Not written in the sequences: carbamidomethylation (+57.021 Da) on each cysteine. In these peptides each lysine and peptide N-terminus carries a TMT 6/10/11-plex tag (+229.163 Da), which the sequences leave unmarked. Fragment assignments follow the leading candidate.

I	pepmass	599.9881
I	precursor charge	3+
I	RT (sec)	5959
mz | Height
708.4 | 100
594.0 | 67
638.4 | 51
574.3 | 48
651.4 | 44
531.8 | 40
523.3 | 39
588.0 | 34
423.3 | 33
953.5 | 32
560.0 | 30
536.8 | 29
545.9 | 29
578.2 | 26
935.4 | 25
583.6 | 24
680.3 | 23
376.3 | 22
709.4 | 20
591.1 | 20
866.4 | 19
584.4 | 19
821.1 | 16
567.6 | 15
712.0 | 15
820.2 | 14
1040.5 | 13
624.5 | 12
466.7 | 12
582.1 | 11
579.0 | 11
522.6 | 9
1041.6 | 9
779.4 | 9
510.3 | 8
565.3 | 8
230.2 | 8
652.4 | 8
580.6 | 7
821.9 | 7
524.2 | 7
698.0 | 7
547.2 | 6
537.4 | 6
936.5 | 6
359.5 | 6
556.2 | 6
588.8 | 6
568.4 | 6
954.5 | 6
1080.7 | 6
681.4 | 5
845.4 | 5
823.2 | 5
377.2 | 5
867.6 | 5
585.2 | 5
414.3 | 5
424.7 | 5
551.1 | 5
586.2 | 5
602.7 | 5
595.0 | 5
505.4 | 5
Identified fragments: 376.3 = y1 | 523.3 = y2 | 651.4 = y4 | 708.4 = y5 | 845.4 = y6 | 423.3 = y6++ | 466.7 = y7++ | 510.3 = y8++ | 560.0 = y9++ | 624.5 = y10++ | 680.3 = b4 | 779.4 = b5 | 866.4 = b6 | 953.5 = b7 | 545.9 = b8++ | 574.3 = b9++ | 602.7 = b10++ | 638.4 = b11++ | 712.0 = b12++ | 505.4 = y2-H2O | 424.7 = b6-H2O++ | 935.4 = b7-H2O | 536.8 = b8-H2O++ | 565.3 = b9-H2O++ | 377.2 = y1 13C | 524.2 = y2 13C | 652.4 = y4 13C | 681.4 = b4 13C | 709.4 = y5 13C | 867.6 = b6 13C | 936.5 = b7-H2O 13C | 954.5 = b7 13C
Best match: YASEVSSHGGAFK
Est. probability: 0.99
Modified residues: only the fixed ones; Formula: C75[13C]8H126N18[15N]2O24; Theoretical neutral mass: 1796.9463 Da; Backbone bonds with an ion: 10 of 12; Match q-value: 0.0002; Observed mass: 1796.942 Da; Order taken from the database: Y1-S3

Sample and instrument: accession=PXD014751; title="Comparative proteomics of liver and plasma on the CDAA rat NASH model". Sample: Rattus norvegicus. Sample conditions: strain: Han Wistar (RjHan:WI); time: 12 weeks on diet; diet: CDAA and CSAA animals mixed in one TMT plex. The protease here was trypsin. How were the spectra acquired? On Orbitrap Fusion Lumos, using CID. Expect fragment mass errors of up to 0.5 m/z.